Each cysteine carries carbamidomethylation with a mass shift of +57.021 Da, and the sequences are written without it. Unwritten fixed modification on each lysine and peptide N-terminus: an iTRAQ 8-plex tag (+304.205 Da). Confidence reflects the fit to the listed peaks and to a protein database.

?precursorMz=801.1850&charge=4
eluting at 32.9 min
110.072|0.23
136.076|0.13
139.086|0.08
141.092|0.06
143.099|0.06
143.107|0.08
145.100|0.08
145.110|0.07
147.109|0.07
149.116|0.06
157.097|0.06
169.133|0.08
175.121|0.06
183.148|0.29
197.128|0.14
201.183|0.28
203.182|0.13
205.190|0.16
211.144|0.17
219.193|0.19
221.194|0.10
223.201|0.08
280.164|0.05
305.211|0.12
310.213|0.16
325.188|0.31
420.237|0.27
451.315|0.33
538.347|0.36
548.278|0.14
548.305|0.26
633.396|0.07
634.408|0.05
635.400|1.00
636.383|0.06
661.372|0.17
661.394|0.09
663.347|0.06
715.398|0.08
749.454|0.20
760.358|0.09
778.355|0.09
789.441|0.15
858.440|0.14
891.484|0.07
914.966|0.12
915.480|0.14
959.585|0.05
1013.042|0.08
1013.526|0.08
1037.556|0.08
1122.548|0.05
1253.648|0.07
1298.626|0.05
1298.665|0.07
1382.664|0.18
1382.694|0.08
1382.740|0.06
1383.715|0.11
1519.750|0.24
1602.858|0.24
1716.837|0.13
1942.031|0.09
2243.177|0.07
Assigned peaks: 635.400 y3, 538.347 y2, 451.315 y1, 325.188 internal PLN, 183.148 internal PL-CO, 420.237 b1, 548.305 b2, 1519.750 b10, 110.072 Imm-H, 749.454 y4, 1382.664 b9, 211.144 internal PL, 661.372 b3, 310.213 internal PVL, 789.441 b4, 858.440 b12++, 197.128 internal PV, 914.966 b13++, 305.211 whole tag, 760.358 b10++, 1942.031 b14, 169.133 internal PV-CO, 1037.556 b6, 1013.526 b15-NH3++, 1013.042 b15-H2O++, 1253.648 b8, 633.396 a3, 2243.177 b17, 1382.740 y22-H2O++, 959.585 y6
Assignment: DQLQTFSEEHPVLLTEAPLNPSK (99%)
Formula: C129[13C]14H229N35[15N]2O45
Theoretical neutral mass: 3200.7179 Da
Cleavages seen: 16 of 22
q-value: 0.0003
From protein: Actin related protein 1B (ACTR1B, A0ABI7XC35)
Residues whose order the peaks leave open: T5-F6, S7-E8, P11-V12, T15-A17, P18-L19

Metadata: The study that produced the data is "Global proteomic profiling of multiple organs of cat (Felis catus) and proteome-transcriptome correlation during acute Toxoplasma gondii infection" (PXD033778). Sample origin: Felis catus. Conditions of this sample: time: 7 days post-infection. Cleaved with trypsin. Instrument | TripleTOF 5600.